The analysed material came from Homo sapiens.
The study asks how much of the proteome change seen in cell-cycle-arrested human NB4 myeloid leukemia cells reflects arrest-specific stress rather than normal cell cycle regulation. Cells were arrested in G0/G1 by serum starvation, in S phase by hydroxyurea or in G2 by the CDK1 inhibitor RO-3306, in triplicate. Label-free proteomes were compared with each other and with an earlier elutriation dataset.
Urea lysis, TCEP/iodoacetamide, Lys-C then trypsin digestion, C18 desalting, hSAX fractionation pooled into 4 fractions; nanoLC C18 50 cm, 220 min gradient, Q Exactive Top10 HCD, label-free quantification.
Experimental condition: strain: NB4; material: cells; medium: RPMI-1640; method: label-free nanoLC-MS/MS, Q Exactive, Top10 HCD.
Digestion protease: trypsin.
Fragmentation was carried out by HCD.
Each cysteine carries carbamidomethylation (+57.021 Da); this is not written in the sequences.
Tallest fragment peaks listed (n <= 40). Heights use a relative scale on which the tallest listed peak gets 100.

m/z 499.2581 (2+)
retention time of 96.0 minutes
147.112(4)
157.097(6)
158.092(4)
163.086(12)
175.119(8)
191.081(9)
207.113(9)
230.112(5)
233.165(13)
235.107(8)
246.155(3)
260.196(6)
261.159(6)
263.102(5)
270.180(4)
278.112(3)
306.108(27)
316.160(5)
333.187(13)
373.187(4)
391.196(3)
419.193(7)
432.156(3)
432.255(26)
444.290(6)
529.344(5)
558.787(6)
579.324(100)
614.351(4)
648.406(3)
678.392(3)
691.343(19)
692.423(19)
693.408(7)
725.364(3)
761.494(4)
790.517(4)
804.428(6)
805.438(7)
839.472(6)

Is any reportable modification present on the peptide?
Yes, it is modified: carbamylation on the N-terminus.

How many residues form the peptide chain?
8 residues long.

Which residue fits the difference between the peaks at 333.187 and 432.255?
Peak-to-peak difference 99.068; matches valine (V), residue mass 99.068.

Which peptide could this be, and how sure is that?
(carb)-DFIFVSAR (secure)

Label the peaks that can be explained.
{"y1-NH3": 158.092, "y1": 175.119, "int FI-CO": 233.165, "y2": 246.155, "int FI": 261.159, "a2": 278.112, "b2": 306.108, "y3-NH3": 316.160, "y3": 333.187, "a3": 391.196, "b3": 419.193, "y4": 432.255, "y5": 579.324, "y7": 839.472}

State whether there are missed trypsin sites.
Count: 0.

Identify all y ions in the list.
y1, y2, y3, y4, y5 and y7.

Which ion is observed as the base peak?
The peak at m/z 579.324 belongs to y5, i.e. the last 5 residues (FVSAR), charge 1+.